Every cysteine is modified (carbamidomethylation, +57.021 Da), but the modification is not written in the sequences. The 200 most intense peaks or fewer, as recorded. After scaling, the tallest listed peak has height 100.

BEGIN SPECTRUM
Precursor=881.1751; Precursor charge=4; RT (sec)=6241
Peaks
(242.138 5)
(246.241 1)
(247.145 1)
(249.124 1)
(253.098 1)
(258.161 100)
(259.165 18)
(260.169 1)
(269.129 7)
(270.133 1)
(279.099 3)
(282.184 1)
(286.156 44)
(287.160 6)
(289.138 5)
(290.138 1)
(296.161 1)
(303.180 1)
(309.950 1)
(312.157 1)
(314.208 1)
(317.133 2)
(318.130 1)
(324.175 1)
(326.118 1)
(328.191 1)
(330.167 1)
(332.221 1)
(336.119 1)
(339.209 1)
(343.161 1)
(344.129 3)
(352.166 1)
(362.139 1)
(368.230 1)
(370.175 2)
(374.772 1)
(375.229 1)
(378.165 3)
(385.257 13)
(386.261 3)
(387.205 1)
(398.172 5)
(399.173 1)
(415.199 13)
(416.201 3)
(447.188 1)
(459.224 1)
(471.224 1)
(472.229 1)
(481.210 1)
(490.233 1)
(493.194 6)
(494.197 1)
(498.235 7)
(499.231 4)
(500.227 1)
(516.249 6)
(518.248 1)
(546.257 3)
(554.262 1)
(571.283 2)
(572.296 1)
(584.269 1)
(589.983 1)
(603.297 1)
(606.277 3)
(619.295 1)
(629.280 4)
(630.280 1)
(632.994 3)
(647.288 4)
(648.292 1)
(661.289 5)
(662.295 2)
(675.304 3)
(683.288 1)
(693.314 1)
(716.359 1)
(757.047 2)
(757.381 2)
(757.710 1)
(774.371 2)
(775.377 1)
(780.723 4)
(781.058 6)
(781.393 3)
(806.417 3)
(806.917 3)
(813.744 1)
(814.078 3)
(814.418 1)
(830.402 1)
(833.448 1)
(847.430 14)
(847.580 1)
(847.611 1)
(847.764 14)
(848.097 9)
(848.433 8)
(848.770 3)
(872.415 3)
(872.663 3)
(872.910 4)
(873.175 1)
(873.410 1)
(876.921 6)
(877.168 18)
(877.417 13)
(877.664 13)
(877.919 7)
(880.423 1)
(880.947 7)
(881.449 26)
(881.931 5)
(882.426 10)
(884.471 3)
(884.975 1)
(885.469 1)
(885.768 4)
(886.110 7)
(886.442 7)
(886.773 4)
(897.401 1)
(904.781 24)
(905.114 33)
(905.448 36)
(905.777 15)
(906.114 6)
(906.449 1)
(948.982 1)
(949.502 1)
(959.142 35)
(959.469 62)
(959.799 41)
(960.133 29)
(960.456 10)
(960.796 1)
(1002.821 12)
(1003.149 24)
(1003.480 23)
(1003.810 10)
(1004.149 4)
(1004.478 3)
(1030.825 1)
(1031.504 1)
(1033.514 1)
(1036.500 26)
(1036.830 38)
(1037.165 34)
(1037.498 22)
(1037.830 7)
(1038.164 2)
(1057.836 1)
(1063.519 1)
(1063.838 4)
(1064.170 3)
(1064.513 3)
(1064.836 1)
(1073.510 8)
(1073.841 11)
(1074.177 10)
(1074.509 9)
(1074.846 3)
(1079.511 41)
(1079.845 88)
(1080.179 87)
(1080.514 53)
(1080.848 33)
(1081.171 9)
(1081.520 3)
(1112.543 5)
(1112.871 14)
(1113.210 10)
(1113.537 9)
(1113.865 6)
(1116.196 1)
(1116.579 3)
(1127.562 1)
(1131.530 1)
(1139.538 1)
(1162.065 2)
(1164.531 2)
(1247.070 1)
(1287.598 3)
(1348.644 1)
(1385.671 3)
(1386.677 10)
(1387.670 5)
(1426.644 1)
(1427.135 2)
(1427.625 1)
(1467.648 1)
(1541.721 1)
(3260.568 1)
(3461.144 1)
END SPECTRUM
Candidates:
#1 WVETMYGDTVAWGEERPNQRPGETFAEPLR [99%]
Modifications: none
Monoisotopic mass: 3520.6470 Da
Bonds covered: 17 of 29
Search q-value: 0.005
Protein: Calponin-homology (CH) domain-containing protein (NEMVEDRAFT_v1g200103, A7RPE4)
Taxon: Nematostella vectensis
Observed mass: 3520.671 Da
Order not fixed by the main ion series: W12-E14, P17-R20, P21-E23, T24-E27, P28-R30
Labelled peaks: int TF at 249.12; a2 at 258.16; a2 M+1 at 259.17; a2 M+2 at 260.17; b2 at 286.16; b2 M+1 at 287.16; int VET-18 at 312.16; int VET at 330.17; int YGD at 336.12; int ETM-18 at 344.13; int ETM at 362.14; y3-17 at 368.23; int ETF at 378.17; y3 at 385.26; y3 M+1 at 386.26; a3 at 387.21; b3 at 415.20; b3 M+1 at 416.20; b4-18 at 498.24; b4 at 516.25; y15(3+) at 589.98; a5 at 619.30; b5-18 at 629.28; b5-18 M+1 at 630.28; y16(3+) at 632.99; b5 at 647.29; b5 M+1 at 648.29; y19(3+) at 757.05; y19(3+) M+1 at 757.38; y19(3+) M+2 at 757.71; y20(3+) at 780.72; y20(3+) M+1 at 781.06; y20(3+) M+2 at 781.39; y14(2+) at 806.42; y14(2+) M+1 at 806.92; y21(3+) at 813.74; y7 at 833.45; y22(3+) at 847.43; y22(3+) M+1 at 847.76; y22(3+) M+2 at 848.10; y22(3+) M+3 at 848.43; precursor-17(4+) at 876.92; precursor-17(4+) M+1 at 877.17; precursor-17(4+) M+2 at 877.42; precursor-17(4+) M+3 at 877.66; y15(2+) at 884.47; y15(2+) M+1 at 884.98; y15(2+) M+2 at 885.47; y23(3+) at 885.77; y23(3+) M+1 at 886.11; y23(3+) M+2 at 886.44; y23(3+) M+3 at 886.77; y24(3+) at 904.78; y24(3+) M+1 at 905.11; y24(3+) M+2 at 905.45; y24(3+) M+3 at 905.78; y16(2+) at 948.98; y25(3+) at 959.14; y25(3+) M+1 at 959.47; y25(3+) M+2 at 959.80; y25(3+) M+3 at 960.13; y26(3+) at 1002.82; y26(3+) M+1 at 1003.15; y26(3+) M+2 at 1003.48; y26(3+) M+3 at 1003.81; y18-17(2+) at 1033.51; y27(3+) at 1036.50; y27(3+) M+1 at 1036.83; y27(3+) M+2 at 1037.17; y27(3+) M+3 at 1037.50; y28(3+) at 1079.51; y28(3+) M+1 at 1079.85; y28(3+) M+2 at 1080.18; y28(3+) M+3 at 1080.51; y29(3+) at 1112.54; y29(3+) M+1 at 1112.87; y29(3+) M+2 at 1113.21; y29(3+) M+3 at 1113.54; y10 at 1116.58; y20-17(2+) at 1162.07

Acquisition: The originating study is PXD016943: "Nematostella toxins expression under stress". The sample was obtained from Nematostella vectensis. The study asks how abiotic stress affects venom (toxin) production in the sea anemone Nematostella vectensis from populations along a latitudinal cline. For proteomics, female polyps from a Massachusetts and a North Carolina population were exposed to a combined stress (heat, salinity, UV) or kept at control conditions, and their proteomes were compared by label-free quantification, with control and stress samples run in pairs and technical triplicates. Experimental condition: material: whole polyps (3 females pooled); strain: North Carolina population; treatment: control (20 °C, normal conditions). The digest was prepared with trypsin. MS/MS on Q Exactive, fragmentation by HCD.